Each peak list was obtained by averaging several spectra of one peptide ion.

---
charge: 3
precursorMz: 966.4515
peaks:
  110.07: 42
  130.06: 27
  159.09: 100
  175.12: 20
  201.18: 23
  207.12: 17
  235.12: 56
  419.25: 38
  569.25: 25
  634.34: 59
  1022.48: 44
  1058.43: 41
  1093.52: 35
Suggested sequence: [+304.2054]-NTNWSDAVLWNPHTQMEAC[+57.0215]YR
ID confidence: 90%
Share of listed intensity explained: 90% | Cleavages seen: 7 of 20 | Residues whose order the peaks leave open: T2-N3, W4-D6, V8-H13, T14-E17, A18-Y20
Peak annotations:
Imm-H 110.07
Imm-W 159.09
y(1) 175.12
internal PH-CO 207.12
internal PH 235.12
b(1) 419.25
y(4) 569.25
b(3) 634.34
b(6) 1022.48
y(8) 1058.43
b(7) 1093.52

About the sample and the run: organism=Arabidopsis thaliana. Fragmentation method: HCD.